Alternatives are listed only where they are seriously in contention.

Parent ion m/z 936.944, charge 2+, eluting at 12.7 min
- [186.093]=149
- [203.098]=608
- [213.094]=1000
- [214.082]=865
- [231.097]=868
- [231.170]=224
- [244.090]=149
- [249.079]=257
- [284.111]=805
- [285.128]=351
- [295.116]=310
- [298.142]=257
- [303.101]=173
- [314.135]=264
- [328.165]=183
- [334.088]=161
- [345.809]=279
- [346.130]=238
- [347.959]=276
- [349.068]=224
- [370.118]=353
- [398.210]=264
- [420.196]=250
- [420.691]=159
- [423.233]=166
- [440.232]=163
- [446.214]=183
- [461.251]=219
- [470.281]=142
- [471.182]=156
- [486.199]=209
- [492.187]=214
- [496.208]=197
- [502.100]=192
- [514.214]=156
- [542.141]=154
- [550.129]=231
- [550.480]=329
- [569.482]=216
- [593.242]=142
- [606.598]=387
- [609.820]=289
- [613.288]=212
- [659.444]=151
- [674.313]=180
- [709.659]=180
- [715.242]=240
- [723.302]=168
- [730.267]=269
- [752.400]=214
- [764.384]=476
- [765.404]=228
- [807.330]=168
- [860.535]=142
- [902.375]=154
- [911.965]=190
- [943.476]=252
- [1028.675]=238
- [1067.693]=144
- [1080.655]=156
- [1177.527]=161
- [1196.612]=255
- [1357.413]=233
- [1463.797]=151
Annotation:
m/z 231.097: b2
m/z 346.130: b3
m/z 496.208: b5-18
m/z 514.214: b5
m/z 613.288: b6
m/z 752.400: y6
m/z 764.384: y13^2
Putative peptide: TEDPAVFM(ox)VDYQGEKK, probability 0.90
Mods: oxidation on M8
Calculated mass: 1871.8611 Da
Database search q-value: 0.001
Observed mass: 1871.873 Da
Order not shown by the fragments: T1-E2, P4-A5, F7-D10, Y11-K16

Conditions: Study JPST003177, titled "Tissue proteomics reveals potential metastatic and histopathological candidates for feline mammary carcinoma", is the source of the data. The study profiles the tissue proteome of feline mammary carcinoma to find candidate markers of metastasis and of histological grade and type. Tumour tissues from cats with metastatic and non-metastatic carcinoma, of various grades and types, were analysed by shotgun LC-MS/MS, with control tissues for comparison. Most samples were injected several times. Protease used: trypsin.